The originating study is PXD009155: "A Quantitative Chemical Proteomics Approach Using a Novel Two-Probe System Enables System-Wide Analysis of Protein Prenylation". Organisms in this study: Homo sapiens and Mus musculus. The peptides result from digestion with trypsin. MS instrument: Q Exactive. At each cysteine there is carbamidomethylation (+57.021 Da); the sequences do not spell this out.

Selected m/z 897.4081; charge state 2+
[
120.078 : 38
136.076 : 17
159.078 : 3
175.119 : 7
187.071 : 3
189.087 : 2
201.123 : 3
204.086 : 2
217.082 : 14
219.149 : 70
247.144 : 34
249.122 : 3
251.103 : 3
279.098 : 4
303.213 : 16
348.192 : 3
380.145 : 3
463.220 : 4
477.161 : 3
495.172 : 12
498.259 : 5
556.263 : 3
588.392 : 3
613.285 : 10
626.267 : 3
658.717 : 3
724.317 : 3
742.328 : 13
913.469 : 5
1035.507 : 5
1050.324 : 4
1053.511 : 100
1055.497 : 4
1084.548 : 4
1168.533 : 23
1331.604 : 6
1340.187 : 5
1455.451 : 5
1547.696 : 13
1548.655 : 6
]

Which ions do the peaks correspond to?
| m/z | ion |
|---|---|
| 498.259 | y4+ |
| 613.285 | y5+ +D |
| 742.328 | y6+ +E |
| 1053.511 | y9+ +PTI |
| 1168.533 | y10+ +D |
| 1331.604 | y11+ +Y |
| 1547.696 | y13+ +TD |
| 247.144 | b2+ +FV |
| 348.192 | b3+ +T |
| 463.220 | b4+ +D |
| 724.317 | y6-H2O+ |
| 1035.507 | y9-H2O+ |
| 219.149 | a2+ |
| 189.087 | internal TD-CO |
| 201.123 | internal VT |
| 217.082 | internal TD |
| 251.103 | internal SY |
| 279.098 | internal DY |
| 380.145 | internal TDY |
| 495.172 | internal TDYD |
| 556.263 | internal PTIED |
| 136.076 | immonium Y |

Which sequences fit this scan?
- FVTDYDPTIEDSYTK (high, 99%)

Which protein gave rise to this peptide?
Ras-related protein R-Ras2 (RRAS2, P62070, Homo sapiens), residues 39 to 53.

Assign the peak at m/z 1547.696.
Assignment for m/z 1547.696: y13+, i.e. the last 13 residues (TDYDPTIEDSYTK), charge 1+.

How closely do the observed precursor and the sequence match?
Error -1.5 ppm vs. calculated m/z 897.4094.